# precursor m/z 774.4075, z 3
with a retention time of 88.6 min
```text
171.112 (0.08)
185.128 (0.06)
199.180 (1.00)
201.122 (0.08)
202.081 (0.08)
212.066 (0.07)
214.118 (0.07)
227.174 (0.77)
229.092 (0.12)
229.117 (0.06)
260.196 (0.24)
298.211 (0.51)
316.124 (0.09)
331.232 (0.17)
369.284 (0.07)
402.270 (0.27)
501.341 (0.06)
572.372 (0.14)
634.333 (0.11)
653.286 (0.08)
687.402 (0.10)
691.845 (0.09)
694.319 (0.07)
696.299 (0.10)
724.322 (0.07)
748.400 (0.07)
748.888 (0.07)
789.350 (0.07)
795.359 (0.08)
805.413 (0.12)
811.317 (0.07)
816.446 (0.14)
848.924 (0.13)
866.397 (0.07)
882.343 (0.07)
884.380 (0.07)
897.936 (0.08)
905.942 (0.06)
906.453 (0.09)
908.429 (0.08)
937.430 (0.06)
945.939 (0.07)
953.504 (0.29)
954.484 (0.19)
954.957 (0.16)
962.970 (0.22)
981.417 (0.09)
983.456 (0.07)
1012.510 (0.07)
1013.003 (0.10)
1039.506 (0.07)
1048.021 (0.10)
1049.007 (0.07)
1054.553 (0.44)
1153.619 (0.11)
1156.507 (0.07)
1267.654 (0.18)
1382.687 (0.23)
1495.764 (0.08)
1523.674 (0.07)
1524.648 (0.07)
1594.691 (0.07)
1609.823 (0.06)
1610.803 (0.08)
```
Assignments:
mz,ion
171.112,internal-AV
185.128,internal-IA
199.180,a2+
201.122,internal-VT
202.081,internal-NS
214.118,internal-VN
227.174,b2+
229.092,internal-NN
229.117,internal-LD
260.196,y2+
298.211,b3+
316.124,internal-NNS
331.232,y3+
402.270,y4+
501.341,y5+
572.372,y6+
634.333,y12++
687.402,y7+
691.845,y13++
748.400,y14++
805.413,y15++
816.446,y8+
848.924,y16++
905.942,y17++
953.504,y9+
962.970,y18++
1012.510,y19++
1013.003,y19++ M+1
1039.506,y20-NH3++
1048.021,y20++
1054.553,b10+
1153.619,y11+
1267.654,b12+
1382.687,y13+
1495.764,y14+
1609.823,y15+
Peptide matches:
1) LIAVNNSNLDNVTHEDAVAALK, probability 99%
Modifications: none
Molecular formula: C99H165N29O35
Monoisotopic mass: 2320.2023 Da
Precursor error: -0.7 ppm
Matched intensity: 74%
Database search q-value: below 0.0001
Protein match: DLG1 (MEDL_20733, A0A8S3RHZ5)
Measured neutral mass: 2320.201 Da

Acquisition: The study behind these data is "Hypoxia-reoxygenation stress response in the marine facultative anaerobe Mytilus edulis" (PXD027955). The sample was obtained from Mytilus edulis. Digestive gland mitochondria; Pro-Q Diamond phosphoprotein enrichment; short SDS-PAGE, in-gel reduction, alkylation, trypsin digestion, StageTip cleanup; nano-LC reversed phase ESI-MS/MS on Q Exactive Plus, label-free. Sample conditions: material: digestive gland mitochondria; extract: phosphoprotein enrichment; treatment: hypoxia-reoxygenation (10 min anoxia, 15 min reoxygenation). The sample was digested using trypsin.